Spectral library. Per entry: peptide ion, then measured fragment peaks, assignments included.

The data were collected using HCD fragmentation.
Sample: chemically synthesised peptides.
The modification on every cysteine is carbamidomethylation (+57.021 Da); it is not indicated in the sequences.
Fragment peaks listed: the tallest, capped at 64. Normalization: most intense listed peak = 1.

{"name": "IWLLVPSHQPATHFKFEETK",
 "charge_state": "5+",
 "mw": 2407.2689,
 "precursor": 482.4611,
 "productMz": [110.071,113.107,120.081,129.102,130.065,130.086,132.081,136.076,141.102,147.113,155.092,157.097,159.092,169.134,170.060,185.165,187.087,199.180,200.142,207.112,213.160,225.099,227.175,230.150,248.160,255.149,266.125,272.175,283.144,300.170,304.140,322.151,353.156,363.142,377.204,413.253,428.708,450.209,506.249,526.344,533.271,533.933,562.946,566.279,583.794,589.295,589.625,595.296,628.320,628.655,653.311,658.835,667.839,722.864,723.354,768.865,781.410,800.396,819.404,843.914,892.436,928.481,1087.525,1334.678],
 "abundance": [0.67,0.11,0.29,0.51,0.09,0.15,0.22,0.08,0.74,0.21,0.08,0.13,0.55,0.08,0.24,0.40,0.23,0.72,0.08,0.08,0.10,0.19,0.52,0.08,0.55,0.28,0.26,0.82,0.10,0.83,0.10,0.08,0.13,0.11,0.09,0.52,0.10,0.34,0.08,0.09,0.13,0.33,0.20,0.10,0.12,0.17,0.29,1.00,0.13,0.17,0.29,0.14,0.73,0.19,0.44,0.15,0.24,0.18,0.10,0.21,0.30,0.26,0.14,0.27],
 "ann": ["immonium H","","immonium F","y1-H2O","","y1-NH3","","","","y1","","","immonium W","","","internal-LV-CO","","internal-LL-CO","","","internal-LV","internal-SH","internal-LL","y2-H2O","y2","","internal-HQ","a2","","b2","internal-PSH-H2O","internal-PSH","internal-SHQ","","y3","b3","","internal-PSHQ","y4","b4","y8^2+","y13^3+","y14^3+","","y9^2+","","","y15^3+","y16^3+","y16^3+ isotope","y5","y11-H2O^2+","y11^2+","y12-H2O^2+","y12-NH3^2+","","y6","y13^2+","","y14^2+","y15^2+","y7","","y11"]}
Match confidence: secure

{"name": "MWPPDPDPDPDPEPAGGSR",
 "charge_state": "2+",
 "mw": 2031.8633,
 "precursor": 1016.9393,
 "productMz": [126.055,159.059,159.092,175.119,185.091,187.086,213.086,238.118,238.155,290.132,310.139,318.127,328.113,376.193,415.180,425.167,450.232,491.731,522.219,527.261,540.199,544.283,597.771,637.243,662.313,703.812,734.298,752.368,753.358,761.329,770.378,809.850,849.350,849.876,858.379,885.405,946.379,982.458,1172.484,1173.466,1194.538,1275.632,1340.601,1341.621,1406.622,1618.712,1619.690],
 "abundance": [0.01,0.01,0.01,0.01,0.02,0.02,0.10,0.01,0.01,0.13,0.31,0.10,0.02,0.02,0.01,0.10,0.02,0.01,0.47,0.02,0.01,0.18,0.03,0.04,0.01,0.04,0.28,0.01,0.02,0.02,1.00,0.04,0.03,0.02,0.59,0.01,0.22,0.46,0.03,0.01,0.31,0.02,0.01,0.01,0.10,0.03,0.02],
 "ann": ["","","immonium W","y1","internal-PD-CO","","internal-PD","","","a2","internal-PPD","b2","internal-DPD","y4","b3","internal-PDPD","","y10^2+","internal-PPDPD","y6-NH3","","y6","y12^2+","internal-PDPDPD","","y14^2+","","y8-H2O","y8-NH3","y15^2+","y8","y16^2+","","","y17^2+","y9","","y10","","","y12","","","","y14","",""]}
Match confidence: secure